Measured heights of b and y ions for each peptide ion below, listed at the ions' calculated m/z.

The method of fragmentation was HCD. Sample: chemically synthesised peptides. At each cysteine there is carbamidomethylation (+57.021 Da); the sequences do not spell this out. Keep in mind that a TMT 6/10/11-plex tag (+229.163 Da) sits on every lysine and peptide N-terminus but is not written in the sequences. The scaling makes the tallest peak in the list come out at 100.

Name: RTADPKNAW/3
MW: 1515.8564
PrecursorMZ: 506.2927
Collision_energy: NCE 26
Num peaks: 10
205.097 3 y(1)
276.134 1 y(2)
337.195 100 b(4)(2+)
386.271 1 b(1)
422.748 1 y(5)(2+)
564.351 2 b(6)(2+)
621.372 2 b(7)(2+)
656.891 5 b(8)(2+)
673.383 5 b(4)
844.488 62 y(5)

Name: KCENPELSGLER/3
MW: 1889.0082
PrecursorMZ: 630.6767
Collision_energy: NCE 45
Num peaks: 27
175.119 100 y(1)
294.218 10 b(1)(2+)
304.162 9 y(2)
374.233 12 b(2)(2+)
417.246 4 y(3)
438.754 42 b(3)(2+)
450.743 1 y(8)(2+)
474.267 19 y(4)
495.776 94 b(4)(2+)
544.302 18 b(5)(2+)
561.299 28 y(5)
587.428 12 b(1)
608.823 64 b(6)(2+)
665.365 12 b(7)(2+)
674.383 49 y(6)
708.881 5 b(8)(2+)
737.392 6 b(9)(2+)
747.459 3 b(2)
803.426 17 y(7)
858.456 4 b(11)(2+)
876.501 7 b(3)
900.479 50 y(8)
990.544 20 b(4)
1014.521 16 y(9)
1143.564 6 y(10)
1216.640 3 b(6)
1303.595 10 y(11)

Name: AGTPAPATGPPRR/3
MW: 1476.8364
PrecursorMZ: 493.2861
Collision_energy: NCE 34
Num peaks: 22
175.119 26 y(1)
263.166 11 y(4)(2+)
291.677 12 y(5)(2+)
301.207 4 b(1)
342.201 12 y(6)(2+)
358.229 3 b(2)
426.246 74 y(8)(2+)
428.273 4 y(3)
459.276 56 b(3)
461.764 2 y(9)(2+)
510.291 15 y(10)(2+)
525.326 16 y(4)
582.347 17 y(5)
589.325 10 y(12)(2+)
627.366 100 b(5)
652.370 20 b(12)(2+)
683.395 13 y(6)
754.432 7 y(7)
795.456 7 b(7)
851.485 12 y(8)
896.504 2 b(8)
953.525 4 b(9)

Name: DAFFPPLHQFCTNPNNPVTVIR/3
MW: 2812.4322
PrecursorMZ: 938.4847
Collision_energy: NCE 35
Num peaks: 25
175.119 15 y(1)
288.203 7 y(2)
345.197 11 b(1)
387.271 4 y(3)
416.234 11 b(2)
563.303 48 b(3)
577.813 15 b(8)(2+)
641.843 11 b(9)(2+)
684.440 19 y(6)
710.371 100 b(4)
715.377 4 b(10)(2+)
798.483 7 y(7)
807.424 19 b(5)
902.938 4 b(13)(2+)
904.477 4 b(6)
912.526 7 y(8)
1009.579 41 y(9)
1017.561 37 b(7)
1052.542 4 y(18)(2+)
1123.622 15 y(10)
1154.620 4 b(8)
1224.670 15 y(11)
1384.700 19 y(12)
1531.769 22 y(13)
1659.827 7 y(14)

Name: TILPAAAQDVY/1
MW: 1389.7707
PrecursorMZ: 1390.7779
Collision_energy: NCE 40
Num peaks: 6
331.218 100 b(1)
444.302 63 b(2)
557.386 27 b(3)
654.439 2 b(4)
725.476 4 b(5)
796.513 1 b(6)

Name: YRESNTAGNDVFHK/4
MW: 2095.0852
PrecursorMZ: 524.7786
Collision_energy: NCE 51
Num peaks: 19
257.171 29 y(2)(2+)
275.171 5 b(2)(2+)
339.692 3 b(3)(2+)
376.276 100 y(1)
383.208 3 b(4)(2+)
393.234 7 b(1)
440.230 10 b(5)(2+)
490.754 14 b(6)(2+)
513.335 25 y(2)
526.272 8 b(7)(2+)
554.783 14 b(8)(2+)
609.327 5 y(9)(2+)
611.804 14 b(9)(2+)
660.403 6 y(3)
669.318 15 b(10)(2+)
765.409 2 b(4)
879.452 4 b(5)
1108.558 6 b(8)
1337.628 3 b(10)

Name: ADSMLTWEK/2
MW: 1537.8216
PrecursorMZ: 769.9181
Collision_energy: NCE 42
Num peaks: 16
301.207 29 b(1)
376.276 72 y(1)
416.234 100 b(2)
503.266 71 b(3)
505.318 35 y(2)
634.307 76 b(4)
691.398 26 y(3)
747.391 43 b(5)
792.445 24 y(4)
848.439 26 b(6)
905.529 8 y(5)
1034.518 4 b(7)
1036.570 3 y(6)
1123.602 6 y(7)
1163.560 4 b(8)
1238.629 2 y(8)

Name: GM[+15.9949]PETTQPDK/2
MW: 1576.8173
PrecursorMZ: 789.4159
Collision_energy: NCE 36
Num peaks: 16
287.192 13 b(1)
376.276 100 y(1)
434.227 31 b(2)
491.303 1 y(2)
572.806 2 y(8)(2+)
588.355 85 y(3)
660.322 7 b(4)
716.414 13 y(4)
761.370 6 b(5)
817.462 17 y(5)
862.418 5 b(6)
918.509 15 y(6)
990.476 13 b(7)
1047.552 2 y(7)
1144.605 39 y(8)
1202.556 11 b(9)

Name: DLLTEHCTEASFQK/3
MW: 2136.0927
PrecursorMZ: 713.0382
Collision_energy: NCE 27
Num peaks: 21
345.197 14 b(1)
376.276 53 y(1)
458.281 5 b(2)
469.761 55 y(6)(2+)
504.334 52 y(2)
549.776 70 b(7)(2+)
571.365 9 b(3)
600.300 42 y(8)(2+)
651.403 49 y(3)
664.821 100 b(9)(2+)
668.829 27 y(9)(2+)
672.413 9 b(4)
700.340 91 b(10)(2+)
738.435 78 y(4)
743.856 31 b(11)(2+)
801.456 48 b(5)
809.472 51 y(5)
881.419 17 b(13)(2+)
938.514 45 y(6)
1039.562 34 y(7)
1199.593 11 y(8)

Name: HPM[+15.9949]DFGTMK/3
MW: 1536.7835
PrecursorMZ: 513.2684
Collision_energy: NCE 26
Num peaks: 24
232.645 3 b(2)(2+)
254.162 5 y(2)(2+)
304.686 7 y(3)(2+)
306.162 21 b(3)(2+)
363.676 84 b(4)(2+)
367.229 100 b(1)
376.276 54 y(1)
406.731 2 y(5)(2+)
437.210 30 b(5)(2+)
465.721 37 b(6)(2+)
507.316 44 y(2)
516.245 13 b(7)(2+)
537.762 1 y(7)(2+)
581.765 2 b(8)(2+)
586.288 46 y(8)(2+)
608.364 36 y(3)
611.317 4 b(3)
665.385 93 y(4)
726.344 13 b(4)
812.454 15 y(5)
873.413 4 b(5)
927.481 15 y(6)
930.434 7 b(6)
1031.482 3 b(7)

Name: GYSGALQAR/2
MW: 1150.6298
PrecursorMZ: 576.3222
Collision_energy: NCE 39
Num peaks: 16
175.119 68 y(1)
246.156 8 y(2)
287.192 18 b(1)
374.215 6 y(3)
450.255 14 b(2)
487.299 5 y(4)
537.287 8 b(3)
558.336 4 y(5)
594.308 27 b(4)
615.357 12 y(6)
665.346 100 b(5)
702.389 19 y(7)
778.430 51 b(6)
865.453 11 y(8)
906.488 27 b(7)
977.525 13 b(8)